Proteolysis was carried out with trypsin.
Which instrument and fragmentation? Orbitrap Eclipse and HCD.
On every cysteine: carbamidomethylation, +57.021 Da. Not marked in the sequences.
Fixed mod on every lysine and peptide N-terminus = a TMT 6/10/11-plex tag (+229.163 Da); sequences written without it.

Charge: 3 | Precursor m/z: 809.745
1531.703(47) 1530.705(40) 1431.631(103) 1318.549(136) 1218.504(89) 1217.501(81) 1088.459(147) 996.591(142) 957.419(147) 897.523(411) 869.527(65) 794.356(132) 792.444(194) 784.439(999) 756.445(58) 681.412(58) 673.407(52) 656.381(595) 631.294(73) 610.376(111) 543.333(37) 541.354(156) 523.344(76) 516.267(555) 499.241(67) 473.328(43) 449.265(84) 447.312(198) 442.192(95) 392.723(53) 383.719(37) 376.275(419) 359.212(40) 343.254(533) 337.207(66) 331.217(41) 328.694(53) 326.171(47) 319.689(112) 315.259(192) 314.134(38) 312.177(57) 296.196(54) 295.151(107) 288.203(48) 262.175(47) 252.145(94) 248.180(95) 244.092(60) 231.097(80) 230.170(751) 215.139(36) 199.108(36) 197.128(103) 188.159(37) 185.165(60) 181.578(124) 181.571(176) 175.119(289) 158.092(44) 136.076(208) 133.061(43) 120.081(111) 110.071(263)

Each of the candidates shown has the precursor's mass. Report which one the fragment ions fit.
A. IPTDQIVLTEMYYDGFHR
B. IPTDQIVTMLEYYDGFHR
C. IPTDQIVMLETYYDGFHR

A

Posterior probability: 99%
Matched peaks: b5 (784.439), tag ion (230.170), b4 (656.381), y4 (516.267), b1 (343.254), b6 (897.523), y1 (175.119), Imm-H (110.071), Imm-Y (136.076), a1 (315.259), b3 (541.354), y7 (957.419), y8 (1088.459), b7 (996.591), y10 (1318.549), y6 (794.356), Imm-F (120.081), y2-17 (295.151), y11 (1431.631), internal LT-18 (197.128), internal PTDQ (442.192), y9+i (1218.504), y9 (1217.501), internal TE (231.097), b3-18 (523.344), y5 (631.294), y4-17 (499.241), a6 (869.527), internal DQ (244.092), a5 (756.445), y2 (312.177), y12+i (1531.703), y1-17 (158.092), y12 (1530.705), internal PTD (314.134), internal LT (215.139), internal PT (199.108)